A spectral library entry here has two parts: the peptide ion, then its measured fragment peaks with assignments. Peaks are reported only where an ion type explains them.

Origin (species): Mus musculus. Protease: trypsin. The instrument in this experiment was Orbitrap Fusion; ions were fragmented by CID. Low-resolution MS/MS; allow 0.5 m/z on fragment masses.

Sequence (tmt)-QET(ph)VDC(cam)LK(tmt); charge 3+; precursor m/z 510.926
325.15 = 18 "y3++"; 335.26 = 4 "b4-H3PO4++"; 376.24 = 98 "y1"; 377.34 = 9 "y1 isotope"; 382.82 = 28 "y4++"; 392.88 = 14 "b5-H3PO4++"; 441.74 = 13 "b5++"; 472.52 = 59 "b6-H3PO4++"; 478.35 = 100 "precursor-H3PO4+++"; 489.40 = 35 "y2"
490.34 = 5 "y2 isotope"; 521.81 = 19 "b6++"; 529.24 = 6 "b7-H3PO4++"; 569.27 = 8 "b7-H2O++"; 578.39 = 34 "b7++"; 649.34 = 6 "y3"; 650.38 = 2 "y3 isotope"; 669.33 = 7 "b4-H3PO4"; 764.37 = 2 "y4"; 767.35 = 14 "b4"
768.51 = 2 "b4 isotope"; 784.44 = 2 "b5-H3PO4"; 882.35 = 10 "b5"; 944.42 = 2 "b6-H3PO4"; 1042.36 = 8 "b6"; 1043.34 = 3 "b6 isotope"
ID confidence: 99%

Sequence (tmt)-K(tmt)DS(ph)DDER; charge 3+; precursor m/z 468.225
175.08 = 3 "y1"; 304.20 = 35 "y2"; 419.21 = 4 "y3"; 435.63 = 100 "precursor-H3PO4+++"; 443.82 = 4 "b4-H3PO4++"; 492.78 = 5 "b4++"; 501.40 = 28 "b5-H3PO4++"; 534.21 = 1 "y4"; 550.36 = 55 "b5++"; 566.03 = 3 "b6-H3PO4++"
615.01 = 5 "b6++"
ID confidence: 99%

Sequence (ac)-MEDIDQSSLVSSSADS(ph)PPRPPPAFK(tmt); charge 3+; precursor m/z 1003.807
443.55 = 25 "y6++"; 531.32 = 10 "b4 or b9++"; 618.32 = 27 "a5 or y9++"; 838.35 = 5 "y13++"; 861.23 = 10 "b7"; 876.50 = 6 "y15-H3PO4++"; 881.75 = 11 "y14++"; 885.66 = 13 "y6"; 925.73 = 100 "y15++"; 971.46 = 57 "precursor-H3PO4+++"
975.20 = 37 "y16++"; 1043.48 = 18 "b9-H2O"; 1044.39 = 8 "b9-H2O isotope"; 1074.98 = 12 "y18++"; 1160.46 = 26 "b10"; 1161.45 = 24 "b10 isotope"; 1240.16 = 13 "y21++"; 1244.33 = 5 "b23++"; 1247.52 = 10 "b11"
ID confidence: 90%
Other candidates: (ac)-MEDIDQSSLVSSS(ph)ADSPPRPPPAFK(tmt) 5%